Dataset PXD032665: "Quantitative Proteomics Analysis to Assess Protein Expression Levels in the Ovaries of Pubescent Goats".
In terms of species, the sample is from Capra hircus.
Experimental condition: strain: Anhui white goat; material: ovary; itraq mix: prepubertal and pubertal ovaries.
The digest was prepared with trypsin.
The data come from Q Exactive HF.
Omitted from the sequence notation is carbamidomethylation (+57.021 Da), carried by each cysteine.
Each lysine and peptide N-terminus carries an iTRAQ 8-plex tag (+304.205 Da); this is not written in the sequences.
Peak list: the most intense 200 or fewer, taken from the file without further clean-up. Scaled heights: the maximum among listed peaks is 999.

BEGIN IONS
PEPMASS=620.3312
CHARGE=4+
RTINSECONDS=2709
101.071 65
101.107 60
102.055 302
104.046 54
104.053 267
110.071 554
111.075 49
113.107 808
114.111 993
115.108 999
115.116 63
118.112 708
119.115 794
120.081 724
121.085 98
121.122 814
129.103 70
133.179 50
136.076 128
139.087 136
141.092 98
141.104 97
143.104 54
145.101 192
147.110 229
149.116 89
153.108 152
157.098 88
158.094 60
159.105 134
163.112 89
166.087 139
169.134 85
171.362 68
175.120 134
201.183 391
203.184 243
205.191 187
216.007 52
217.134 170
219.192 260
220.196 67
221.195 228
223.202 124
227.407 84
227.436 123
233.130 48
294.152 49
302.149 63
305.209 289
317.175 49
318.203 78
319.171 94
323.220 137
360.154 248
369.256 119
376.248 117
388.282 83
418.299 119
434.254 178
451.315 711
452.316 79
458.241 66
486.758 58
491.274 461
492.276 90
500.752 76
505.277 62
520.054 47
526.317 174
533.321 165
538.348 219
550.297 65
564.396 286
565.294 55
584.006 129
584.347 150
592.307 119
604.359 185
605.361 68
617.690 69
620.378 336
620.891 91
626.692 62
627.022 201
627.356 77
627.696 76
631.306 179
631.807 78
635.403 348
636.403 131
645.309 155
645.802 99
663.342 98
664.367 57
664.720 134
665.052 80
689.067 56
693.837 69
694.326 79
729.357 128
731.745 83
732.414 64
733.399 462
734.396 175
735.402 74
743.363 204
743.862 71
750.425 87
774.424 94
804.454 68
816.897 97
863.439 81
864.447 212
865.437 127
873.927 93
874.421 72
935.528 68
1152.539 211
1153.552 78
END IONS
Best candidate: EMETLEDHPVFNPAIK
Match probability: 0.99
Modified residues: only the fixed ones | Molecular formula: C97[13C]14H176N26[15N]2O33S | Error: -5.2 ppm | Intensity explained: 42% | Cleavages seen: 11 of 15 | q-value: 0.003 | Source protein: ATP-dependent RNA helicase DHX29 (DHX29, A0A8C2P8Z6) | Residues: 298-313 | Protein's organism: Capra hircus | Precursor neutral mass: 2477.296 Da | Residues the ladder does not order: T4-D7, P13-A14
Interpreted peaks:
* 451.315 = y1
* 564.396 = y2
* 434.254 = b1
* 565.294 = b2
* 694.326 = b3
* 1152.539 = b7
* 645.309 = b8++
* 693.837 = b9++
* 743.363 = b10++
* 816.897 = b11++
* 873.927 = b12++
* 458.241 = int. PVFN
* 102.055 = imm. E
* 104.053 = imm. M
* 110.071 = imm. H
* 113.107 = tag reporter
* 114.111 = tag reporter
* 115.108 = tag reporter
* 115.116 = tag reporter
* 118.112 = tag reporter
* 119.115 = tag reporter
* 121.122 = tag reporter
* 111.075 = imm. H 13C
* 452.316 = y1 13C
* 743.862 = b10++ 13C
* 874.421 = b12++ 13C
* 1153.552 = b7 13C
Probable co-eluting peptide: ADIEMPFDPSK (3+, m/z 620.00): b2 491.274, y2 538.348, b3 604.359, y3 635.403, b4 733.399, y4 750.425, b5 864.447